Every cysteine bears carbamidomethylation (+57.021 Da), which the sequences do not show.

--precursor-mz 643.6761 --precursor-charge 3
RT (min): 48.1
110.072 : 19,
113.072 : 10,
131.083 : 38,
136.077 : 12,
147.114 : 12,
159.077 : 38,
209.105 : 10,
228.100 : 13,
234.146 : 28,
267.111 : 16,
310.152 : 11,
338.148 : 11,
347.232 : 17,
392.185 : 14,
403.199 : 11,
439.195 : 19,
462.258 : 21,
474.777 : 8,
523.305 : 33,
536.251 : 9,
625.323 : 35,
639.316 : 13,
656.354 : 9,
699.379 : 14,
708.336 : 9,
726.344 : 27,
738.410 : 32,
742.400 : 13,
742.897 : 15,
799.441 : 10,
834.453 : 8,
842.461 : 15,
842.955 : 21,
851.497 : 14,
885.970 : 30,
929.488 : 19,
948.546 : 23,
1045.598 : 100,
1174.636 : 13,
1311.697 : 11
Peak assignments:
| m/z | ion |
|---|---|
| 110.072 | imm(H) |
| 131.083 | a2 |
| 136.077 | imm(Y) |
| 147.114 | y1 |
| 159.077 | b2 |
| 209.105 | int AH |
| 228.100 | b3-H2O |
| 234.146 | y2 |
| 267.111 | int HE |
| 310.152 | int TAH |
| 338.148 | int AHE |
| 347.232 | y3 |
| 392.185 | int LYD |
| 439.195 | int TAHE |
| 462.258 | y4 |
| 474.777 | y8^2+ |
| 523.305 | y9^2+ |
| 625.323 | y5 |
| 656.354 | y11^2+ |
| 699.379 | int PPLLYD |
| 738.410 | y6 |
| 742.400 | y13^2+ |
| 742.897 | y13^2+ isotope |
| 842.461 | y15^2+ |
| 851.497 | y7 |
| 885.970 | y16^2+ |
| 929.488 | y17^2+ |
| 948.546 | y8 |
| 1045.598 | y9 |
| 1174.636 | y10 |
| 1311.697 | y11 |
Candidate: ASSSLTAHEPPLLYDLSK [confident]
Mods: none; Calculated mass: 1927.9891 Da; Precursor mass error: +9.0 ppm; Matched intensity: 85%; Cleavages seen: 15 of 17; Protein: Arylsulfatase A (ARSA, P15289); Position in protein: 416-433; Residues the ladder does not order: S4-L5, T6-A7

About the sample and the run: Organism(s): Homo sapiens. Fragmentation by HCD.